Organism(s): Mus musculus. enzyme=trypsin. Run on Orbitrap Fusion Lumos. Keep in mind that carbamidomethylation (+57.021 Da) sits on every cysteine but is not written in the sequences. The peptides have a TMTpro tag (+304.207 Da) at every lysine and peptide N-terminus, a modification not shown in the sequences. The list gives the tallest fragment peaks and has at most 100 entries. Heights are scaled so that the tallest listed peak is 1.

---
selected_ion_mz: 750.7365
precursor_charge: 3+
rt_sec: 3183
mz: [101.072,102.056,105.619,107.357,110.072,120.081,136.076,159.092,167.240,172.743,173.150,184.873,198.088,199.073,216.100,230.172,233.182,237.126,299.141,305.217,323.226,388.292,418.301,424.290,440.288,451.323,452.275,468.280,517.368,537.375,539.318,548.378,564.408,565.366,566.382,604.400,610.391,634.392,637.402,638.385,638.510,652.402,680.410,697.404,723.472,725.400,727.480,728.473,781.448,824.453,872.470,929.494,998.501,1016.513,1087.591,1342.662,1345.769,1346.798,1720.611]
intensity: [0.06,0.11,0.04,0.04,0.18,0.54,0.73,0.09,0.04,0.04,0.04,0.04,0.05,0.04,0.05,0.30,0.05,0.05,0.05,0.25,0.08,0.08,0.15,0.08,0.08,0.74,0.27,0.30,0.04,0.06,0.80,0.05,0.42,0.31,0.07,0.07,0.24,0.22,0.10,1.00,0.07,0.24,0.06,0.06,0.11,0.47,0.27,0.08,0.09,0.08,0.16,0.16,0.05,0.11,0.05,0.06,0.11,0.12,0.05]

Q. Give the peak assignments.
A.
451.323,y1
564.408,y2
727.480,y3
565.366,b2
725.400,b3
872.470,b4
929.494,b5
1016.513,b6
998.501,b6-18
1342.662,b10-18
424.290,a1
537.375,a2
697.404,a3
198.088,internal GGT-18
216.100,internal GGT
102.056,imm(E)
120.081,imm(F)
136.076,imm(Y)
305.217,tag ion

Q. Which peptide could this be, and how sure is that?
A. FLCFGSEGGTYYIK - 98%

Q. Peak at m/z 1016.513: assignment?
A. The signal at m/z 1016.513 corresponds to b6, namely the first 6 residues (FLCFGS), charge 1+.

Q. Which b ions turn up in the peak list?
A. b2, b3, b4, b5 and b6.

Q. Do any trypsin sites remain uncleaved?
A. Zero missed sites.